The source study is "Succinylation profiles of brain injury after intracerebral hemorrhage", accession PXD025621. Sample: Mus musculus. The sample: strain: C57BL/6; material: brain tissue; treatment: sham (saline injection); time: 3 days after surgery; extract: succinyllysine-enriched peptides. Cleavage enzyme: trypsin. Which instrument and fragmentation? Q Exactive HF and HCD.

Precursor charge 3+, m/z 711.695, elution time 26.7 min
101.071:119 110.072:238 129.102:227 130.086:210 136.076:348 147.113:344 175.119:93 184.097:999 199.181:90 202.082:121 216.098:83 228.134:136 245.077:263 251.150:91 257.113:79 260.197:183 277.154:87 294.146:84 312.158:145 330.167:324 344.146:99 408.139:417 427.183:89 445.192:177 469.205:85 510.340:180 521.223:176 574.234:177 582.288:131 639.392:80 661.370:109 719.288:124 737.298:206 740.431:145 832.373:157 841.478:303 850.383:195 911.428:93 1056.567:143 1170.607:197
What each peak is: {"y1 +K": 147.113, "y2 +I": 260.197, "y4 +HI": 510.340, "y6 +TE": 740.431, "y7 +T": 841.478, "y9 +SQ": 1056.567, "y10 +N": 1170.607, "b2 +TK[Succinyl]": 330.167, "b3 +D": 445.192, "b4 +E": 574.234, "b5 +Y": 737.298, "b6 +L": 850.383, "y1-H2O": 129.102, "y1-NH3": 130.086, "b2-H2O": 312.158, "b3-H2O": 427.183, "b5-H2O": 719.288, "b6-H2O": 832.373, "internal-NS": 202.082, "internal-SQ": 216.098, "internal-IN": 228.134, "internal-DE": 245.077, "internal-HI": 251.150, "internal-YL": 277.154, "internal-K[Succinyl]D": 344.146, "internal-DEY": 408.139, "internal-TTEH": 469.205, "internal-DEYL": 521.223, "imm. Q": 101.071, "imm. H": 110.072, "imm. Y": 136.076}
Rank 1: TK[Succinyl]DEYLINSQTTEHIIK
Confidence: firm, 99%
Calculated mass: 2132.0637 Da
Matched intensity: 77%
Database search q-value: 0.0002
Source protein: Isoleucine--tRNA ligase, mitochondrial (Iars2, Q8BIJ6)
Taxon: Mus musculus